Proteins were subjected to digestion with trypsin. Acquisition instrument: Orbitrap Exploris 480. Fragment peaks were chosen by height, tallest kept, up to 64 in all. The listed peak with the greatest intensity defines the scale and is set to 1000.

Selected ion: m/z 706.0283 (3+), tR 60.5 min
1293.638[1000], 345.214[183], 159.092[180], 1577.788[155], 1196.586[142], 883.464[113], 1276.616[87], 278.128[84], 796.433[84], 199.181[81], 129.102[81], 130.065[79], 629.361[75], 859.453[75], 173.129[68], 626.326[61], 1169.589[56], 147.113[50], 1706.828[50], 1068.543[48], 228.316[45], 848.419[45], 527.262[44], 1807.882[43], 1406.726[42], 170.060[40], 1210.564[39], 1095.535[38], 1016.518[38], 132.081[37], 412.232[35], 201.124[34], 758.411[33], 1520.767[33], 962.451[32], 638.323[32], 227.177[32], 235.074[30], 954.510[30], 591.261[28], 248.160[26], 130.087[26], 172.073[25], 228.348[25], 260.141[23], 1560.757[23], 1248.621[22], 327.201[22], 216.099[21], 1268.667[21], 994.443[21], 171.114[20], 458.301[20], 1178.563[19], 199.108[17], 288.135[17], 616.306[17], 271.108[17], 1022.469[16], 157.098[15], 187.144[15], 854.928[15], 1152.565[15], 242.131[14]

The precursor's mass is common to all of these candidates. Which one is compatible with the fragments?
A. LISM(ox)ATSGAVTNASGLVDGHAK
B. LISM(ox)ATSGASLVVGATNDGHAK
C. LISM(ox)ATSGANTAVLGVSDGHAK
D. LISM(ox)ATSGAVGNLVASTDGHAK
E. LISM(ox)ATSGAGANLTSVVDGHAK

A fits best.

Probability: 99%
Fragment ions: y1 = 147.113 | y4 = 412.232 | y5 = 527.262 | y6 = 626.326 | y8 = 796.433 | y9 = 883.464 | y10 = 954.510 | y11 = 1068.543 | y12 = 1169.589 | y13 = 1268.667 | b2 = 227.177 | b9 = 848.419 | y1-H2O = 129.102 | y1-NH3 = 130.087 | y2-NH3 = 201.124 | y12-NH3 = 1152.565 | a2 = 199.181